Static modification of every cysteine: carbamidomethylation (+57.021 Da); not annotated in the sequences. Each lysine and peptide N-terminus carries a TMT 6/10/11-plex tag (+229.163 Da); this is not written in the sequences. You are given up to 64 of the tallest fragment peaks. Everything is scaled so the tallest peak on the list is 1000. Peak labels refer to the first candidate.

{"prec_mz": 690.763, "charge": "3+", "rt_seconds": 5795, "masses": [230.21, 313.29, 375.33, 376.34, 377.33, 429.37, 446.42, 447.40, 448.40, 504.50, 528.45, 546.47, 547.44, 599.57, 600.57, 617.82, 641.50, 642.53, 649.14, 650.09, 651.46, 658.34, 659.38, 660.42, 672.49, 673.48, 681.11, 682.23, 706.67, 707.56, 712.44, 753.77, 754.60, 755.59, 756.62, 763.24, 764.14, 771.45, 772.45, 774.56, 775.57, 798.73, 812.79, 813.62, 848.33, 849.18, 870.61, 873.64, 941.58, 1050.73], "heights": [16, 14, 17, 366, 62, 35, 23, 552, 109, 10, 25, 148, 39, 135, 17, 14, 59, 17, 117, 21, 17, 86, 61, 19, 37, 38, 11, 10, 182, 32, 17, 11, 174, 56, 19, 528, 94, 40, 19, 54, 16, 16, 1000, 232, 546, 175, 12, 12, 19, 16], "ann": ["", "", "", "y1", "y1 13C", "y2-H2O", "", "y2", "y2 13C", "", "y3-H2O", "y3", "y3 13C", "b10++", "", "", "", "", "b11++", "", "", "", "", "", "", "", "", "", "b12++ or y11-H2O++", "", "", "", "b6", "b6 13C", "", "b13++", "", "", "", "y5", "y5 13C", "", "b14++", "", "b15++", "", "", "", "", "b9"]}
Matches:
* LGAAVLPAQFVDLVAK, 99%
Chemical formula: C92[13C]8H166N20[15N]2O24
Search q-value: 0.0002
Observed mass: 2069.267 Da

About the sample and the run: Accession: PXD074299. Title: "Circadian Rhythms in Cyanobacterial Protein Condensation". The sample analysed here came from Synechococcus elongatus PCC 7942 = FACHB-805. The study asks how the circadian clock controls glycogen metabolism in the cyanobacterium Synechococcus elongatus PCC 7942, focusing on rhythmic condensation of glycogen synthase GlgA. Cells collected at dawn and dusk were separated into insoluble pellet and soluble supernatant fractions, and their proteomes were compared by TMT-labelled quantitative proteomics. The sample: strain: PCC 7942; time: dusk; extract: insoluble pellet fraction. Enzymatic digestion was performed using trypsin. Mass spectrometer Orbitrap Fusion Lumos, fragmentation CID. Fragments were measured at unit resolution, so match them within 0.5 m/z.